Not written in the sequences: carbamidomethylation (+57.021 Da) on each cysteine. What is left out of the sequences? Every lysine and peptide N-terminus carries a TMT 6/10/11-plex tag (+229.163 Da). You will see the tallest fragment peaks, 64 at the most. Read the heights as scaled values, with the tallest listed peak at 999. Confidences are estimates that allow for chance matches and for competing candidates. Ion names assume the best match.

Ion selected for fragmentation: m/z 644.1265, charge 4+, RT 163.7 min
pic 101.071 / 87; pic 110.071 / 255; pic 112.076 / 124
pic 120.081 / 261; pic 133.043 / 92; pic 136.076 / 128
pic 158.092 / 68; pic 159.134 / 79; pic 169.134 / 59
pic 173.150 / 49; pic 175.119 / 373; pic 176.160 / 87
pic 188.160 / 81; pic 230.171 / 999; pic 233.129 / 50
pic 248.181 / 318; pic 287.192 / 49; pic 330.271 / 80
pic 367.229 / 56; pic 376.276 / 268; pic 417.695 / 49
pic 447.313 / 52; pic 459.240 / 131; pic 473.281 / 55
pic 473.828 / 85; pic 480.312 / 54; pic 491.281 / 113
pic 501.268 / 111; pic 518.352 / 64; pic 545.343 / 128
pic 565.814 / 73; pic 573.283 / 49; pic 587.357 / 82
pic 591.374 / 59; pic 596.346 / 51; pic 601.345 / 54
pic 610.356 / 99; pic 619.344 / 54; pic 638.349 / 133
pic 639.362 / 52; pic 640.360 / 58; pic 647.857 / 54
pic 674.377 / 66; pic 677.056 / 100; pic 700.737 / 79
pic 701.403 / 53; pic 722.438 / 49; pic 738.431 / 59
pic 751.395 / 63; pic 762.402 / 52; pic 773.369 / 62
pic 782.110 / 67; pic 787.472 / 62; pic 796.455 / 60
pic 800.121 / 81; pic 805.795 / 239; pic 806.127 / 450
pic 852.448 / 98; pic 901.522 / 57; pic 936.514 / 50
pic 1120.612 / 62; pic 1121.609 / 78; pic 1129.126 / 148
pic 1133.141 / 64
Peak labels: 158.092 = y(1)-17, 175.119 = y(1), 230.171 = tag ion, 459.240 = b(2), 545.343 = y(5), 565.814 = b(6)^2+, 573.283 = b(3), 596.346 = b(10)^3+, 674.377 = y(6), 677.056 = b(12)^3+, 700.737 = b(13)^3+, 722.438 = y(11)^2+, 738.431 = b(14)^3+, 773.369 = b(5), 787.472 = y(7)
Assignment: NDNAEKVAEKLEALSVR (99%)
Mods: only the fixed ones
Theoretical neutral mass: 2572.4793 Da
Precursor error: -0.9 ppm
Matched intensity: 32%
Bond coverage: 10 of 16
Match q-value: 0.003
Protein match: Ran-specific GTPase-activating protein (Ranbp1, P34022)
Protein's organism: Mus musculus
Observed mass: 2572.477 Da
Residues the ladder does not order: N1-D2, A4-E5, V7-K10, S15-V16

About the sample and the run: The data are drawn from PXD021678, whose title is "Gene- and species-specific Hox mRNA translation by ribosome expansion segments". The sample originates from Mus musculus. The study asks how a stem-loop in the 5' UTR of mouse Hoxa9 mRNA recruits ribosomes through rRNA expansion segment ES9S. RNA-protein complexes were pulled down with 4xS1m-aptamer fusion RNAs (Hoxa9 elements P3 and P4 in C3H/10T1/2 cell lysate; Hoxa9 IRES180 and an unrelated viral IRES in E11.5 embryo lysate) against an aptamer-only control, and quantified by TMT 6plex. The sample: strain: C3H/10T1/2; material: cell lysate; extract: 4xS1m aptamer RNA pulldown, RNase A eluate. The digest was prepared with trypsin. Which instrument and fragmentation? LTQ Orbitrap Elite and HCD.